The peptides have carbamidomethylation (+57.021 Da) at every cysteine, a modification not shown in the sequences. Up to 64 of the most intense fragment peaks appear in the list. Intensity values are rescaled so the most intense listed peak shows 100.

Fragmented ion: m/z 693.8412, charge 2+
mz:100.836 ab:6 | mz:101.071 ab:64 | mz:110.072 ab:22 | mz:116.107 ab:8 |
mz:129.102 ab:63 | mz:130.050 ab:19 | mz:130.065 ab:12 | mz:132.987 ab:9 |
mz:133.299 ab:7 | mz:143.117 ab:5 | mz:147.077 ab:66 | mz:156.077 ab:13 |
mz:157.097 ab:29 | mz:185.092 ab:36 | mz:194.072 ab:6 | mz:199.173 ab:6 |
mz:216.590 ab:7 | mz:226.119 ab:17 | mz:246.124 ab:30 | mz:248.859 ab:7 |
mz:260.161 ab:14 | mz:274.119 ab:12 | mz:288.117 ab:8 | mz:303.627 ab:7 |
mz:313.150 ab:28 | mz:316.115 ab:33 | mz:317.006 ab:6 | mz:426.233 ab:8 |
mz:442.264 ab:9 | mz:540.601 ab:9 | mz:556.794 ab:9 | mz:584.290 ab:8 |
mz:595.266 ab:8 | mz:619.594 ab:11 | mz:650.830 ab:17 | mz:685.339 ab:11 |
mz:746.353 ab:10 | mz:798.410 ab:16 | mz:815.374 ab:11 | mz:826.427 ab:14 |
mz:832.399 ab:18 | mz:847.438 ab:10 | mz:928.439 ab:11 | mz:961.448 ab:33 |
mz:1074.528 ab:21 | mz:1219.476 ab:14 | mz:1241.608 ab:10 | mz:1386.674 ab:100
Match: SPQLEDEAKELQ [confident]
PTMs: none; Formula: C58H95N15O24; Calculated monoisotopic mass: 1385.6674 Da; Intensity explained: 56%; Backbone bonds with an ion: 6 of 11; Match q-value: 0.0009; Protein: Proenkephalin-A (Penk, P22005); Residues: 197-208; Taxon: Mus musculus
Ion assignments:
mz:100.836 ab:6 = ? | mz:101.071 ab:64 = imm(Q) | mz:110.072 ab:22 = ? | mz:116.107 ab:8 = ? |
mz:129.102 ab:63 = ? | mz:130.050 ab:19 = y1-NH3 | mz:130.065 ab:12 = ? | mz:132.987 ab:9 = ? |
mz:133.299 ab:7 = ? | mz:143.117 ab:5 = ? | mz:147.077 ab:66 = y1 | mz:156.077 ab:13 = ? |
mz:157.097 ab:29 = a2 | mz:185.092 ab:36 = b2 | mz:194.072 ab:6 = ? | mz:199.173 ab:6 = ? |
mz:216.590 ab:7 = ? | mz:226.119 ab:17 = ? | mz:246.124 ab:30 = ? | mz:248.859 ab:7 = ? |
mz:260.161 ab:14 = y2 | mz:274.119 ab:12 = ? | mz:288.117 ab:8 = ? | mz:303.627 ab:7 = ? |
mz:313.150 ab:28 = b3 | mz:316.115 ab:33 = DEA internal | mz:317.006 ab:6 = ? | mz:426.233 ab:8 = b4 |
mz:442.264 ab:9 = AKEL internal | mz:540.601 ab:9 = ? | mz:556.794 ab:9 = ? | mz:584.290 ab:8 = ? |
mz:595.266 ab:8 = ? | mz:619.594 ab:11 = ? | mz:650.830 ab:17 = ? | mz:685.339 ab:11 = precursor-NH3++ |
mz:746.353 ab:10 = ? | mz:798.410 ab:16 = ? | mz:815.374 ab:11 = y7-NH3 | mz:826.427 ab:14 = ? |
mz:832.399 ab:18 = y7 | mz:847.438 ab:10 = ? | mz:928.439 ab:11 = ? | mz:961.448 ab:33 = y8 |
mz:1074.528 ab:21 = y9 | mz:1219.476 ab:14 = ? | mz:1241.608 ab:10 = ? | mz:1386.674 ab:100 = precursor

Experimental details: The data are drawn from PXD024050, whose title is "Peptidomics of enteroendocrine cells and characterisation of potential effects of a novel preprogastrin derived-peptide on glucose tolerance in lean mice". In terms of species, the sample is from Mus musculus. Proteolytic digestion was not part of the sample preparation. The measurements were made on Q Exactive.